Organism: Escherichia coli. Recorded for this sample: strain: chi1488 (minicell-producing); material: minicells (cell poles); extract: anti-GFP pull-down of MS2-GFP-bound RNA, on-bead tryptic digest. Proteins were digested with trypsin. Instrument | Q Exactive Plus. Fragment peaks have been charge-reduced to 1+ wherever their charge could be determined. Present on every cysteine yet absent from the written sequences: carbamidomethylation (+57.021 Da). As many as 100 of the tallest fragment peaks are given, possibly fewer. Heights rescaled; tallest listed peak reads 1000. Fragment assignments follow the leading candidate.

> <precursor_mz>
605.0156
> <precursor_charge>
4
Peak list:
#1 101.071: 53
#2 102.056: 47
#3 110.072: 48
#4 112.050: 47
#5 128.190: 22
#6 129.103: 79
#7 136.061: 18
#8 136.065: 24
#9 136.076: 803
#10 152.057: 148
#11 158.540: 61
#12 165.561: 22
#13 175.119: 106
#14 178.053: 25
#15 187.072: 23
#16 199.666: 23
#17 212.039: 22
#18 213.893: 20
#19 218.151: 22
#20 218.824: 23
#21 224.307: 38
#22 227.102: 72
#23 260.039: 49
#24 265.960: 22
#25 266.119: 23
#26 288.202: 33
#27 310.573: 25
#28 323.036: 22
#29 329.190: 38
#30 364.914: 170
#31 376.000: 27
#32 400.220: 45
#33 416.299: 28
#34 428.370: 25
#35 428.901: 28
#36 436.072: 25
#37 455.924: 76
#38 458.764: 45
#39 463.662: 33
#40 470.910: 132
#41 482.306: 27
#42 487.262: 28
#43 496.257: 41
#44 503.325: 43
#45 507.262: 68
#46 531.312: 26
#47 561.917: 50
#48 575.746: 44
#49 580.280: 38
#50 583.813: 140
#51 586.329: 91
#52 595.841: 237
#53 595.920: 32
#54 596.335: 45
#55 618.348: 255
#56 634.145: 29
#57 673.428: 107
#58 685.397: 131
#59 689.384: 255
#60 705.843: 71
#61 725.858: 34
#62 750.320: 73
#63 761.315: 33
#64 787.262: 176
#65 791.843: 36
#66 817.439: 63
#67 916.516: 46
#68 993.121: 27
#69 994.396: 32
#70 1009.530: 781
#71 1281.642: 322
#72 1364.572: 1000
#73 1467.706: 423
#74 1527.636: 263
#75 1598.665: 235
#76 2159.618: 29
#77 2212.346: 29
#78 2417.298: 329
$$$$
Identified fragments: 175.119 -> y1, 416.299 -> y3, 503.325 -> y4, 673.428 -> y6, 916.516 -> y8, 458.764 -> y8(2+), 583.813 -> y10(2+), 1281.642 -> y11, 705.843 -> y12(2+), 1467.706 -> y13, 787.262 -> b7, 725.858 -> y13-NH3(2+), 102.056 -> imm E, 110.072 -> imm H, 136.076 -> imm Y
Possible identities:
#1 M(+15.99)DGHTDNYGEDSYNEGLSLKR | secure
Elemental formula: C99H149N29O40S
Calculated mass: 2416.0237 Da
Explained intensity: 29%
Bond coverage: 10 of 20
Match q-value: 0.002
Source protein: Putative lipoprotein YfiB (yfiB, P07021)
Species: Escherichia coli